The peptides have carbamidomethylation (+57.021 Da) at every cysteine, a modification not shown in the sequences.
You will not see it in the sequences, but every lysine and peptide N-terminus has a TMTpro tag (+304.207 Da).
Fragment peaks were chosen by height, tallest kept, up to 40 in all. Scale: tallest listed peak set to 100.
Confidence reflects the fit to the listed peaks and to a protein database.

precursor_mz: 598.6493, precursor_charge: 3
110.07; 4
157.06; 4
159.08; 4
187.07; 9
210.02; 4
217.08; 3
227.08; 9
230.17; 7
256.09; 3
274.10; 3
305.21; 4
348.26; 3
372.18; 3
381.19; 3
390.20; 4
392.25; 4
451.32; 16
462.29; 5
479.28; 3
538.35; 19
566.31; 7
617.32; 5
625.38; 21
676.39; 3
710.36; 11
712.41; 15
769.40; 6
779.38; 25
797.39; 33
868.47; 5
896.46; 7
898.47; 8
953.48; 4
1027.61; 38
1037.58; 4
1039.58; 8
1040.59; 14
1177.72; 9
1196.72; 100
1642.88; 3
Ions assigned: 451.32 is y1; 538.35 is y2; 625.38 is y3; 712.41 is y4; 898.47 is y6; 392.25 is b1; 479.28 is b2; 566.31 is b3; 710.36 is b5; 797.39 is b6; 896.46 is b7; 953.48 is b8; 779.38 is b6-H2O; 769.40 is a6; 868.47 is a7; 256.09 is int. GES-H2O; 274.10 is int. GES; 305.21 is intact tag
Assignment: SSSSGSVGESSSK
Match confidence: confident
Mods: only the fixed ones | Molecular formula: C60[13C]14H126N16[15N]4O30 | Calculated mass: 1792.9300 Da | Precursor error: -2.2 ppm | Explained intensity: 44% | Cleavages seen: 11 of 12 | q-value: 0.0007 | Source protein: Keratin, type I cytoskeletal 10 (KRT10, P13645) | Residues: 568-580

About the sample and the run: This sample is of Rattus norvegicus origin. The sample: material: primary neurons. The proteins had been digested by trypsin. What were the spectra measured on? Orbitrap Exploris 480. Processing: isotope clusters collapsed and converted to charge 1; other peaks left as measured.